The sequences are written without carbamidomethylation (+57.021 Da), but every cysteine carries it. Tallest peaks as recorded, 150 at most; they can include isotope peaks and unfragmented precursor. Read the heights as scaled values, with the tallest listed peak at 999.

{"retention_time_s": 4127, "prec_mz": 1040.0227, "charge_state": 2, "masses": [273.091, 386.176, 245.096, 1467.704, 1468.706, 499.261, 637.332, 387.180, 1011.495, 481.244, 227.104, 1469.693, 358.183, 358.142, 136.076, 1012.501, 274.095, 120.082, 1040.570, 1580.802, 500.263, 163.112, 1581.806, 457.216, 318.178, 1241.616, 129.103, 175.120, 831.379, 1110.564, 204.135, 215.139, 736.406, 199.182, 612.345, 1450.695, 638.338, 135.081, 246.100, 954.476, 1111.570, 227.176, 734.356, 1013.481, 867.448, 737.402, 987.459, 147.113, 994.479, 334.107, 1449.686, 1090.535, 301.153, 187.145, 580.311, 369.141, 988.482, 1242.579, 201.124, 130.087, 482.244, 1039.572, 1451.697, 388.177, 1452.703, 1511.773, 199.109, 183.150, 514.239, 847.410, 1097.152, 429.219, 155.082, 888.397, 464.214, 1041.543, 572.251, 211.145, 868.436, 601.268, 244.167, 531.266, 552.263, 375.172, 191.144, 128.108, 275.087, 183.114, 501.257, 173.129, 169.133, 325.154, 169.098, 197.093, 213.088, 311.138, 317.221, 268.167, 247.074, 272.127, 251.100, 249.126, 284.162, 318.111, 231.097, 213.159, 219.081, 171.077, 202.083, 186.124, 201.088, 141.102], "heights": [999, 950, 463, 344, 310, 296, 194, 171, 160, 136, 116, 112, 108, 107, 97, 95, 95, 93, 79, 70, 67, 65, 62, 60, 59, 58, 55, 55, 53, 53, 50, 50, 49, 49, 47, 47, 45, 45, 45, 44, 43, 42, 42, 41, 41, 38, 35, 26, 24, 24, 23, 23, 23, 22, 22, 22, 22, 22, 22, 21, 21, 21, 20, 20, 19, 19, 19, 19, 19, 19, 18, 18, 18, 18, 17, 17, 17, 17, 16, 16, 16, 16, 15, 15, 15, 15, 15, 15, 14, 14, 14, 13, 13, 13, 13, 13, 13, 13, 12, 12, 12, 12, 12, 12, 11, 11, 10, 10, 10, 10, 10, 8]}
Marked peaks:
| m/z | ion |
|---|---|
| 129.103 | y_1-H2O |
| 130.087 | y_1-NH3 |
| 136.076 | Y immonium |
| 147.113 | y_1 |
| 183.150 | internal LP-CO |
| 186.124 | y_2-H2O |
| 199.109 | internal PE-CO |
| 199.182 | internal II-CO |
| 204.135 | y_2 |
| 211.145 | internal LP |
| 219.081 | internal SM |
| 227.104 | internal PE |
| 227.176 | internal II |
| 245.096 | a_2 |
| 246.100 | a_2 13C |
| 273.091 | b_2 |
| 274.095 | b_2 13C |
| 301.153 | y_3-NH3 |
| 318.178 | y_3 |
| 358.142 | internal PEM |
| 358.183 | a_3 |
| 375.172 | internal MVGS |
| 386.176 | b_3 |
| 387.180 | b_3 13C |
| 457.216 | internal PEMV |
| 464.214 | y_4-NH3 |
| 481.244 | y_4 |
| 482.244 | y_4 13C |
| 499.261 | b_4 |
| 500.263 | b_4 13C |
| 514.239 | internal PEMVG |
| 580.311 | y_5 |
| 601.268 | internal PEMVGS |
| 612.345 | b_5 |
| 637.332 | y_6 |
| 638.338 | y_6 13C |
| 734.356 | y_14²⁺ |
| 736.406 | y_7 |
| 867.448 | y_8 |
| 954.476 | y_9 |
| 994.479 | y_10-NH3 |
| 1011.495 | y_10 |
| 1012.501 | y_10 13C |
| 1110.564 | y_11 |
| 1111.570 | y_11 13C |
| 1241.616 | y_12 |
| 1449.686 | y_14-H2O |
| 1467.704 | y_14 |
| 1468.706 | y_14 13C |
| 1580.802 | y_15 |
| 1581.806 | y_15 13C |
Candidate: [Delta:H(2)C(2)]-DMIILPEMVGSMVGVYNGK (fairly high)
PTMs: an acetaldehyde adduct on the N-terminus | Calculated mass: 2078.0250 Da | Explained intensity: 80% | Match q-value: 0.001 | Species: Homo sapiens | Neutral mass: 2078.031 Da | Order not fixed by the main ion series: D1-M2, P6-E7

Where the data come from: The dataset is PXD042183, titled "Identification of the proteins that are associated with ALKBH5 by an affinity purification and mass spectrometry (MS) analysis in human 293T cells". This one is from Homo sapiens. Nuclear extracts of HA-ALKBH5 293T cells immunoprecipitated with anti-HA antibody and protein A/G beads, run briefly into SDS gel, single gel slice excised, digested, analysed on Q Exactive. Sample conditions: strain: HEK293T; material: nuclear extract; genotype: overexpression of HA-tagged ALKBH5; treatment: anti-HA affinity purification (bait HA-ALKBH5); medium: DMEM with 10% fetal bovine serum; extract: anti-HA immunoprecipitate, in-gel. Protein cleavage by trypsin. Data were collected with HCD fragmentation on Q Exactive.